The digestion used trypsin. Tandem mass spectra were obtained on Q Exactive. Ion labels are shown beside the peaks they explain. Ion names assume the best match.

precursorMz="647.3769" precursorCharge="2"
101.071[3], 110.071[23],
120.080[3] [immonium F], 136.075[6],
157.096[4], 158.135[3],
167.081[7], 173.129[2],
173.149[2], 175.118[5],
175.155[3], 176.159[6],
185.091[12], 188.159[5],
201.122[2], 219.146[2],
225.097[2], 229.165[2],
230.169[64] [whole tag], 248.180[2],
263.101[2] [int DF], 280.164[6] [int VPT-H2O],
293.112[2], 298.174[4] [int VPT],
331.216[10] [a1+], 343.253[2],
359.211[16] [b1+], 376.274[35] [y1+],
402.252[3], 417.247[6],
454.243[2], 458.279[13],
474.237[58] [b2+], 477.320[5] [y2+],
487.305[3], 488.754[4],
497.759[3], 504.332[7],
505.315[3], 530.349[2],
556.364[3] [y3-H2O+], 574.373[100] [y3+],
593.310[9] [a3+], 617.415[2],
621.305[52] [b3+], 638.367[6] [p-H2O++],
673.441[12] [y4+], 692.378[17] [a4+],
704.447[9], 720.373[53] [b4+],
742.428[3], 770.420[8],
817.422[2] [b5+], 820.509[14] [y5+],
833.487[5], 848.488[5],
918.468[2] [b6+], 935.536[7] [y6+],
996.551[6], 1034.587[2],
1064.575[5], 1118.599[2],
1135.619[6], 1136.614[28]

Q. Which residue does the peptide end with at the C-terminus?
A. Lysine, written K.

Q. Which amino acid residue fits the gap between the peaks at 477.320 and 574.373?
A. The step is 97.053; proline (P) has residue mass 97.053 and matches it.

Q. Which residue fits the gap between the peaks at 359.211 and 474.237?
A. That is a gap of 115.026, so it matches aspartate (D) (residue mass 115.027).

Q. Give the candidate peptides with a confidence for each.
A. (tmt)-EDFVPTK(tmt)
Probability correct: 99%